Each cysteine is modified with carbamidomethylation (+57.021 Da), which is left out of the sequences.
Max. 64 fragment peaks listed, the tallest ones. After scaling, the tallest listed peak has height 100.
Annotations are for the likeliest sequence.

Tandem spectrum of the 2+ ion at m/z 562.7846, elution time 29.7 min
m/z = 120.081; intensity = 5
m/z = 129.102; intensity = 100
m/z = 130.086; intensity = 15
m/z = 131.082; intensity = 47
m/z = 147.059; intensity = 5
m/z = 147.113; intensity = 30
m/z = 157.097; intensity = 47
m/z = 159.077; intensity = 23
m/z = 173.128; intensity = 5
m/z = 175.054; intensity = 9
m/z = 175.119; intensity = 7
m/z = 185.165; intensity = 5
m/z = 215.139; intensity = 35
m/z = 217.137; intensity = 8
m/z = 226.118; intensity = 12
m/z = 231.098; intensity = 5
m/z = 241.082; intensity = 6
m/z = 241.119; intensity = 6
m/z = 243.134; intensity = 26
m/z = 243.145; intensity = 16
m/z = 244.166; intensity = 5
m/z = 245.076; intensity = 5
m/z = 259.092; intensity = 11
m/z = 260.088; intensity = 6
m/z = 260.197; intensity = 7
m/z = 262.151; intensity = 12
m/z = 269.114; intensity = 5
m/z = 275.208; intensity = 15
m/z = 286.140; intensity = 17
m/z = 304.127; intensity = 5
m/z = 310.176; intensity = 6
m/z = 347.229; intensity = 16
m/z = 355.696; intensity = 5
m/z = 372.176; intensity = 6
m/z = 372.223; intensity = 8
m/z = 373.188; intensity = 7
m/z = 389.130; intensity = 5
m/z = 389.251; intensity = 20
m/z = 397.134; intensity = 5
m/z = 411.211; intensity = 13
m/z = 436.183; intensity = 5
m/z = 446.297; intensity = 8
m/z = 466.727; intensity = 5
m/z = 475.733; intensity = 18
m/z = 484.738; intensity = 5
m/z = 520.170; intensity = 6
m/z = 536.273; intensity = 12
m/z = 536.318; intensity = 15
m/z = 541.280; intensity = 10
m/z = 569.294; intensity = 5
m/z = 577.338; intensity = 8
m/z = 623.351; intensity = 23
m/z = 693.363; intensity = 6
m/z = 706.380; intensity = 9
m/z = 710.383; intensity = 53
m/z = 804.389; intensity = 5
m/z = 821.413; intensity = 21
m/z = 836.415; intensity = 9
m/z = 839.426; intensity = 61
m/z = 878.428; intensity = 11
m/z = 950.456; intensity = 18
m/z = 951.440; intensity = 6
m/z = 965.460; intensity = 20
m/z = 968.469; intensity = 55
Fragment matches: y1+ (147.113) | y2+ (275.208) | y3+ (389.251) | y4+ (536.318) | y5+ (623.351) | y6+ (710.383) | y6++ (355.696) | y7+ (839.426) | y8+ (968.469) | y8++ (484.738) | b1+ (157.097) | b2+ (286.140) | y1-NH3+ (130.086) | y3-NH3+ (372.223) | y6-NH3+ (693.363) | y7-H2O+ (821.413) | y7-H2O++ (411.211) | y8-H2O+ (950.456) | y8-NH3+ (951.440) | y8-H2O++ (475.733) | a1+ (129.102) | int(EE-CO) (231.098) | int(EE-H2O) (241.082) | int(NK) (243.145) | int(EE) (259.092) | int(SSFN) (436.183) | Imm-F (120.081)
Peptide call: [Carbamyl]-LEESSFNKK (99%)
PTMs: carbamylation on the N-terminus
Mass error: +3.3 ppm
Protein: Ras GTPase-activating protein 2 (RASA2, Q15283)
Organism: Homo sapiens
Neutral mass: 1123.555 Da

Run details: Taxon: Homo sapiens. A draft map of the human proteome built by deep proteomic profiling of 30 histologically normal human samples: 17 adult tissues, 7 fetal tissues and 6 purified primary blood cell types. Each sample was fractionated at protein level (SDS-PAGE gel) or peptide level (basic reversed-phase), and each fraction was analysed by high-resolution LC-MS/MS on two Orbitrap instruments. Conditions of this sample: clinical group: histologically normal; time: adult; material: CD4+ T cells; extract: basic reversed-phase peptide fractionation; method: basic reversed-phase fractionation, LTQ Orbitrap Elite; fraction: 24. Digest: trypsin. Ion dissociation was performed by HCD.